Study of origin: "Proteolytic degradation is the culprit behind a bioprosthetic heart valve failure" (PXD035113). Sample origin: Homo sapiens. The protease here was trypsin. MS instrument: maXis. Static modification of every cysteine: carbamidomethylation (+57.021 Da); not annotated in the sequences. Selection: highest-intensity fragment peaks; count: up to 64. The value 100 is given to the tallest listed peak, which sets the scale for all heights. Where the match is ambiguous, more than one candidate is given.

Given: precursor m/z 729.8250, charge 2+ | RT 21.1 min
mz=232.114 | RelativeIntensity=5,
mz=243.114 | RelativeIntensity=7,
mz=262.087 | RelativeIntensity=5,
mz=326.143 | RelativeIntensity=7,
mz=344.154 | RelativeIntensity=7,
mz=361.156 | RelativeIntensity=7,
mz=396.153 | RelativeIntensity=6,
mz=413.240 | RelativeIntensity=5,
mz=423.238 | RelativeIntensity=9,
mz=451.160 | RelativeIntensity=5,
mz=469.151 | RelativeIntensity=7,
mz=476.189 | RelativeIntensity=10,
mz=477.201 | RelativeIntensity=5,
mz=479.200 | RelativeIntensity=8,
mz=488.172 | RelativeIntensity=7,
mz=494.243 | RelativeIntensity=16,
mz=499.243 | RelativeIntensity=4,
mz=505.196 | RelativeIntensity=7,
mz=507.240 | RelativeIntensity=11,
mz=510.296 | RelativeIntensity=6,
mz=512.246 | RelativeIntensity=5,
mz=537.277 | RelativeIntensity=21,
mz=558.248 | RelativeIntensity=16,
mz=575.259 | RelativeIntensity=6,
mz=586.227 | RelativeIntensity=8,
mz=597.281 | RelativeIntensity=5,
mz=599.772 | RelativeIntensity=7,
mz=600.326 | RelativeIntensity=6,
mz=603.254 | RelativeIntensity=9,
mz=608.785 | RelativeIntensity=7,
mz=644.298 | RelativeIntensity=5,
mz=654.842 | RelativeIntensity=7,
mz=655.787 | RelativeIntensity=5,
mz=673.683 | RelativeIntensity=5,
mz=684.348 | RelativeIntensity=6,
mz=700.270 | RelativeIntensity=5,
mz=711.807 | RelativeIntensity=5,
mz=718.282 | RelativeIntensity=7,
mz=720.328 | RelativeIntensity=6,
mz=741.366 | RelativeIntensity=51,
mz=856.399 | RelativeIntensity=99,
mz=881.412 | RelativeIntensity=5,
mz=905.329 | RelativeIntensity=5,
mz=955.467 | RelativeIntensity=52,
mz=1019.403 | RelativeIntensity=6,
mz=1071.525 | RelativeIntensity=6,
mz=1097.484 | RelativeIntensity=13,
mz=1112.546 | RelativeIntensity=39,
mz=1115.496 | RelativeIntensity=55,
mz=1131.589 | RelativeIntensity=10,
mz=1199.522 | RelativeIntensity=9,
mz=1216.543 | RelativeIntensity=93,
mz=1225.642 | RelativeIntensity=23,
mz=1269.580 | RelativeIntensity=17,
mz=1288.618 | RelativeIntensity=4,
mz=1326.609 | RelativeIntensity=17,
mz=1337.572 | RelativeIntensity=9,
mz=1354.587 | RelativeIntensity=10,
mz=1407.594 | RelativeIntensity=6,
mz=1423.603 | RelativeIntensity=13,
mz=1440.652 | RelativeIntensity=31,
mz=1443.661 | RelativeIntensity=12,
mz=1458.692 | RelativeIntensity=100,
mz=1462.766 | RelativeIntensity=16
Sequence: NGATCVDGFNTFR
Estimated confidence: confident
Explained intensity: 56%; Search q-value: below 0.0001; From protein: Versican core protein (VCAN, P13611); Species: Homo sapiens; Stretches of unproven order: N1-G2, T11-R13
Identified fragments:
mz=232.114 | RelativeIntensity=5 | ann=none,
mz=243.114 | RelativeIntensity=7 | ann=none,
mz=262.087 | RelativeIntensity=5 | ann=int(TC),
mz=326.143 | RelativeIntensity=7 | ann=b4-H2O,
mz=344.154 | RelativeIntensity=7 | ann=b4,
mz=361.156 | RelativeIntensity=7 | ann=int(TCV),
mz=396.153 | RelativeIntensity=6 | ann=none,
mz=413.240 | RelativeIntensity=5 | ann=none,
mz=423.238 | RelativeIntensity=9 | ann=y3,
mz=451.160 | RelativeIntensity=5 | ann=none,
mz=469.151 | RelativeIntensity=7 | ann=none,
mz=476.189 | RelativeIntensity=10 | ann=none,
mz=477.201 | RelativeIntensity=5 | ann=none,
mz=479.200 | RelativeIntensity=8 | ann=none,
mz=488.172 | RelativeIntensity=7 | ann=none,
mz=494.243 | RelativeIntensity=16 | ann=none,
mz=499.243 | RelativeIntensity=4 | ann=none,
mz=505.196 | RelativeIntensity=7 | ann=none,
mz=507.240 | RelativeIntensity=11 | ann=none,
mz=510.296 | RelativeIntensity=6 | ann=none,
mz=512.246 | RelativeIntensity=5 | ann=none,
mz=537.277 | RelativeIntensity=21 | ann=y4,
mz=558.248 | RelativeIntensity=16 | ann=y9++,
mz=575.259 | RelativeIntensity=6 | ann=a6,
mz=586.227 | RelativeIntensity=8 | ann=b6-NH3,
mz=597.281 | RelativeIntensity=5 | ann=none,
mz=599.772 | RelativeIntensity=7 | ann=y10-H2O++,
mz=600.326 | RelativeIntensity=6 | ann=none,
mz=603.254 | RelativeIntensity=9 | ann=b6,
mz=608.785 | RelativeIntensity=7 | ann=y10++,
mz=644.298 | RelativeIntensity=5 | ann=y11++,
mz=654.842 | RelativeIntensity=7 | ann=none,
mz=655.787 | RelativeIntensity=5 | ann=none,
mz=673.683 | RelativeIntensity=5 | ann=none,
mz=684.348 | RelativeIntensity=6 | ann=y5,
mz=700.270 | RelativeIntensity=5 | ann=b7-H2O,
mz=711.807 | RelativeIntensity=5 | ann=none,
mz=718.282 | RelativeIntensity=7 | ann=b7,
mz=720.328 | RelativeIntensity=6 | ann=none,
mz=741.366 | RelativeIntensity=51 | ann=y6,
mz=856.399 | RelativeIntensity=99 | ann=y7,
mz=881.412 | RelativeIntensity=5 | ann=none,
mz=905.329 | RelativeIntensity=5 | ann=b9-NH3,
mz=955.467 | RelativeIntensity=52 | ann=y8,
mz=1019.403 | RelativeIntensity=6 | ann=b10-NH3,
mz=1071.525 | RelativeIntensity=6 | ann=none,
mz=1097.484 | RelativeIntensity=13 | ann=y9-H2O,
mz=1112.546 | RelativeIntensity=39 | ann=none,
mz=1115.496 | RelativeIntensity=55 | ann=y9,
mz=1131.589 | RelativeIntensity=10 | ann=none,
mz=1199.522 | RelativeIntensity=9 | ann=y10-NH3,
mz=1216.543 | RelativeIntensity=93 | ann=y10,
mz=1225.642 | RelativeIntensity=23 | ann=none,
mz=1269.580 | RelativeIntensity=17 | ann=y11-H2O,
mz=1288.618 | RelativeIntensity=4 | ann=none,
mz=1326.609 | RelativeIntensity=17 | ann=y12-H2O,
mz=1337.572 | RelativeIntensity=9 | ann=none,
mz=1354.587 | RelativeIntensity=10 | ann=none,
mz=1407.594 | RelativeIntensity=6 | ann=none,
mz=1423.603 | RelativeIntensity=13 | ann=none,
mz=1440.652 | RelativeIntensity=31 | ann=none,
mz=1443.661 | RelativeIntensity=12 | ann=none,
mz=1458.692 | RelativeIntensity=100 | ann=none,
mz=1462.766 | RelativeIntensity=16 | ann=none